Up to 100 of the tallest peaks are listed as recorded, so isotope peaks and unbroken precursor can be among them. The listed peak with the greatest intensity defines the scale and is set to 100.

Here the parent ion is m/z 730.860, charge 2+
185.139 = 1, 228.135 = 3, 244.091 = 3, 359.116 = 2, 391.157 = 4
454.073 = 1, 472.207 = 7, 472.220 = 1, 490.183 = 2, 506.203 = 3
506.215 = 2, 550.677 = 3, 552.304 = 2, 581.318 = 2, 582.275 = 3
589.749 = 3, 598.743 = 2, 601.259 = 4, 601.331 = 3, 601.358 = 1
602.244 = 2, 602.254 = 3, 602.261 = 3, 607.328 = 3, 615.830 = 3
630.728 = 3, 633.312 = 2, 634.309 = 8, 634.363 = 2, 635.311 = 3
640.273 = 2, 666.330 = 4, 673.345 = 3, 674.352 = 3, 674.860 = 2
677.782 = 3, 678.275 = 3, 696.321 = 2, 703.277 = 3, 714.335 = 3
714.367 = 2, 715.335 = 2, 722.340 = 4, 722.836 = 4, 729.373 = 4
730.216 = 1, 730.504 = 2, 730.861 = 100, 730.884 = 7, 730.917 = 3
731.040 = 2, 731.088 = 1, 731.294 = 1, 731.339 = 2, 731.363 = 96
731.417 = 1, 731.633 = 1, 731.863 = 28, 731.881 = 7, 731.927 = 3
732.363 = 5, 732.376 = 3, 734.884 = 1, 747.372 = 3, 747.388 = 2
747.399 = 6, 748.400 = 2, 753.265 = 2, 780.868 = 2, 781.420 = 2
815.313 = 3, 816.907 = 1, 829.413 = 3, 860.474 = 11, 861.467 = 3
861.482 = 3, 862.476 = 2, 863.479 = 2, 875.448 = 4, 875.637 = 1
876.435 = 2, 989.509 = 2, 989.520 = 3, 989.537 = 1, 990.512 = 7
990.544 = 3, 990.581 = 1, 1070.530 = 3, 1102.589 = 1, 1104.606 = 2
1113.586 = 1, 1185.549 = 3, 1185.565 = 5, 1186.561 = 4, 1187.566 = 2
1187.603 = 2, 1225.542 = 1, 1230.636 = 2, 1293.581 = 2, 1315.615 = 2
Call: DDQLELIKDDEK (prob. 99%)
PTMs: none; Molecular formula: C61H101N15O26; Calculated mass: 1459.7042 Da; Bond coverage: 10 of 11; Precursor neutral mass: 1459.705 Da; Peptide ends: one end was not made by the enzyme; Order not shown by the fragments: E11-K12
Peak assignments: 359.116: b3, 472.207: b4, 506.215: y4, 607.328: y10-NH3^2, 615.830: y10^2, 634.309: y5, 635.311: y5 M+1, 673.345: y11^2, 696.321: b6-H2O, 714.335: b6, 715.335: b6 M+1, 722.340: precursor-NH3^2, 722.836: precursor-NH3^2 M+1, 730.861: precursor^2, 747.388: y6, 860.474: y7, 861.482: y7 M+1, 989.520: y8, 1070.530: b9, 1102.589: y9, 1185.565: b10, 1186.561: b10 M+1, 1187.566: b10 M+2, 1230.636: y10

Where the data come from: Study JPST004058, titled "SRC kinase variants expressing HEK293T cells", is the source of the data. The origin of the sample is Homo sapiens. Sample conditions: strain: HEK293T; material: cell lysate; extract: TiO2 phosphopeptide enrichment. Proteins were digested with trypsin.